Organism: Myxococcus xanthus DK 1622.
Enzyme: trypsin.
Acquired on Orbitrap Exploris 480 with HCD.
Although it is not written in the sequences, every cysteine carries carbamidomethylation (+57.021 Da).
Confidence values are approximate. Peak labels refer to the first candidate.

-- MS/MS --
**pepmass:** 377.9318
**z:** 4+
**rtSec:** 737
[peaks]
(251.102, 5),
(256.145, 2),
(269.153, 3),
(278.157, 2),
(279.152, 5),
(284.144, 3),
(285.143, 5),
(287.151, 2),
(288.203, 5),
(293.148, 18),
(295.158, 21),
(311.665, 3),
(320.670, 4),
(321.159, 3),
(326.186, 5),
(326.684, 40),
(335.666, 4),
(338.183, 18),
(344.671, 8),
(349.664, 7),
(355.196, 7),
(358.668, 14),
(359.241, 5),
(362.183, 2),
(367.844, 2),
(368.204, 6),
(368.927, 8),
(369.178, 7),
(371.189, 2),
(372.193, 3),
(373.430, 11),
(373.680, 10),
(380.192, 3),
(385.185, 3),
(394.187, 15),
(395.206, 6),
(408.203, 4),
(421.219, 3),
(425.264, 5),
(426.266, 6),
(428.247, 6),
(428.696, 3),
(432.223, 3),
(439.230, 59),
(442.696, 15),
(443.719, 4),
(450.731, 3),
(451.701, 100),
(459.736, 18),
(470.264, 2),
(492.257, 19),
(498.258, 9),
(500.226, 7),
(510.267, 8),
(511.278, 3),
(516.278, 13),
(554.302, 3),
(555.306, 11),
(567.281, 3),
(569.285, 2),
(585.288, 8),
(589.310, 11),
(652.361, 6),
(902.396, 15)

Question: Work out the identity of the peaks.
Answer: b8^2+ at 451.701, y3 at 439.230, y5-18^2+ at 295.158, y4-18 at 492.257, y2 at 338.183, b5^2+ at 293.148, b8 at 902.396, b8-18^2+ at 442.696, b7^2+ at 394.187, b6^2+ at 358.668, y5-18 at 589.310, precursor-18^4+ at 373.430, precursor-18^4+ iso1 at 373.680, b4 at 498.258, y4 at 510.267, b5 at 585.288, b9^2+ at 500.226, b6-18^2+ at 349.664, b5-18^2+ at 284.144, b7-18^2+ at 385.185, y2-17 at 321.159, b5-18 at 567.281, y3-18 at 421.219, a4 at 470.264, b2-17 at 287.151

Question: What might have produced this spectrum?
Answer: {"FRGHSMADPATYR": "firm"}

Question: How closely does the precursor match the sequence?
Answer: Theoretical m/z 377.9320; mass error -0.6 ppm.

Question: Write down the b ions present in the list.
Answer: b4, b5, b6, b7, b8 and b9.

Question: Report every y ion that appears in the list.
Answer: y2, y3 and y4.